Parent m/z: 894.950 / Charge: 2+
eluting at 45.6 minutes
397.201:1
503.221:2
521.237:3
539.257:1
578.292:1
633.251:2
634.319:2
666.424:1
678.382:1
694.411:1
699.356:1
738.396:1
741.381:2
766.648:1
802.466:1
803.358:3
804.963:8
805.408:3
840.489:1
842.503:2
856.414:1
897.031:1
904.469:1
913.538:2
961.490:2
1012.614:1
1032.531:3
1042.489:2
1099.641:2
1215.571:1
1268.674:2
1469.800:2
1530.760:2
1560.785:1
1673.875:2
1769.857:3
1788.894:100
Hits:
1. DILDAGRDWIIENMK	fairly high, 90%
Mods: none; Molecular formula: C78H125N21O25S; Calculated mass: 1787.8876 Da; Cleavages seen: 8 of 14; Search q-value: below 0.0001; Protein's organism: Caulobacter vibrioides; Observed mass: 1787.885 Da; Order taken from the database: L3-R7, N13-K15
Peak labels:
  503.22 y4-H2O
  521.24 y4
  578.29 b10++
  634.32 y5
  699.36 b12++
  741.38 b7
  856.41 b8
  1042.49 b9
  1268.67 b11
  1560.79 y13
  1673.88 y14
  1788.89 precursor

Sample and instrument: The sample under study is from Caulobacter vibrioides NA1000. Sample details: strain: NA1000; material: whole cells. The proteins underwent trypsin digestion. Instrument of acquisition: timsTOF Pro.